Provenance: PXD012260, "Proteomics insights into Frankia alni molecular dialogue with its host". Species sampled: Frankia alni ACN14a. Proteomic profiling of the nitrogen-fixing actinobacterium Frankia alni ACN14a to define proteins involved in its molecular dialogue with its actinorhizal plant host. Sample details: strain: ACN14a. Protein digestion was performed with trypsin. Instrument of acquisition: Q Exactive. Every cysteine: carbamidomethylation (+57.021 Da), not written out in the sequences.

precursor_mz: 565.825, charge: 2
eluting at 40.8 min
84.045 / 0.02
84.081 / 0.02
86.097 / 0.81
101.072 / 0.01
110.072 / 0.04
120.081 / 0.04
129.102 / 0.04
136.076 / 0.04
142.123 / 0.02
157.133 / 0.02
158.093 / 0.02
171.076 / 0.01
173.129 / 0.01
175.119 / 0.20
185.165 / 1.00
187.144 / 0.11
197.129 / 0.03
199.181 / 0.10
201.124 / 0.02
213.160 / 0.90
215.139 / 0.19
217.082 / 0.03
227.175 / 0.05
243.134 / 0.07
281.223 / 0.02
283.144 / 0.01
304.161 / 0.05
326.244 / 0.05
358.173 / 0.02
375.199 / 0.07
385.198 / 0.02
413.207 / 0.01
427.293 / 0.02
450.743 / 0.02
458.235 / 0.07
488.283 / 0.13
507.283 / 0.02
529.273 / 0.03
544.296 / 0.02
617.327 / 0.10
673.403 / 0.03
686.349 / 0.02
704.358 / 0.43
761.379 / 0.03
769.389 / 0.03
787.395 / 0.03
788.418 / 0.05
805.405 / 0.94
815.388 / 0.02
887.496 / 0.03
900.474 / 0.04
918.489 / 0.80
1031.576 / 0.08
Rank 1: VLITSELAER (confidence 99%)
Mods: none
Molecular formula: C49H87N13O17
Intensity explained: 91%
Bond coverage: 9 of 9
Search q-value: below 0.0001
Source protein: tRNA adenosine deaminase-associated protein (FRAAL0636, Q0RSZ3)
Organism: Frankia alni
Order taken from the database: none
Peak labels:
84.045 / 0.02 (Imm-E-18)
84.081 / 0.02 (n/a)
86.097 / 0.81 (Imm-L/I)
101.072 / 0.01 (n/a)
110.072 / 0.04 (n/a)
120.081 / 0.04 (n/a)
129.102 / 0.04 (n/a)
136.076 / 0.04 (n/a)
142.123 / 0.02 (n/a)
157.133 / 0.02 (n/a)
158.093 / 0.02 (y1-17)
171.076 / 0.01 (n/a)
173.129 / 0.01 (n/a)
175.119 / 0.20 (y1)
185.165 / 1.00 (a2)
187.144 / 0.11 (internal-IT-28)
197.129 / 0.03 (internal-IT-18)
199.181 / 0.10 (internal-LI-28)
201.124 / 0.02 (n/a)
213.160 / 0.90 (b2)
215.139 / 0.19 (internal-IT)
217.082 / 0.03 (internal-SE)
227.175 / 0.05 (internal-LI)
243.134 / 0.07 (internal-EL)
281.223 / 0.02 (n/a)
283.144 / 0.01 (n/a)
304.161 / 0.05 (y2)
326.244 / 0.05 (b3)
358.173 / 0.02 (y3-17)
375.199 / 0.07 (y3)
385.198 / 0.02 (n/a)
413.207 / 0.01 (n/a)
427.293 / 0.02 (b4)
450.743 / 0.02 (y8-18^2)
458.235 / 0.07 (n/a)
488.283 / 0.13 (y4)
507.283 / 0.02 (y9-18^2)
529.273 / 0.03 (n/a)
544.296 / 0.02 (n/a)
617.327 / 0.10 (y5)
673.403 / 0.03 (n/a)
686.349 / 0.02 (y6-18)
704.358 / 0.43 (y6)
761.379 / 0.03 (n/a)
769.389 / 0.03 (n/a)
787.395 / 0.03 (y7-18)
788.418 / 0.05 (n/a)
805.405 / 0.94 (y7)
815.388 / 0.02 (n/a)
887.496 / 0.03 (n/a)
900.474 / 0.04 (y8-18)
918.489 / 0.80 (y8)
1031.576 / 0.08 (y9)